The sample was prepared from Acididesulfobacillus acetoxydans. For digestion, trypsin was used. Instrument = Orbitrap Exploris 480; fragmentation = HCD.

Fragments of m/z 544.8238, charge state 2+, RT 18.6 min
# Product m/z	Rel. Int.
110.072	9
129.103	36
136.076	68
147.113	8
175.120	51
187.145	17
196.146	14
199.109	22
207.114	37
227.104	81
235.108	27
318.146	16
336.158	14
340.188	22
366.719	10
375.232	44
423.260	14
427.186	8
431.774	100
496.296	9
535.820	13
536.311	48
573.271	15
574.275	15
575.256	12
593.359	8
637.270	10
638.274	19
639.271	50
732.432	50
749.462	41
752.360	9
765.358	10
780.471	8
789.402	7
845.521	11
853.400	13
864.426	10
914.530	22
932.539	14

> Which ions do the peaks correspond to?
175.120	y1
749.462	y6
375.232	y6++
431.774	y7++
496.296	y8++
227.104	b2
340.188	b3
914.530	b8
732.432	y6-NH3
366.719	y6-NH3++
845.521	y7-NH3
423.260	y7-NH3++
199.109	a2
535.820	prec-H2O++
536.311	prec-NH3++
110.072	imm. H

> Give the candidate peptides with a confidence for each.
{"PELPAHLRR": "95%"}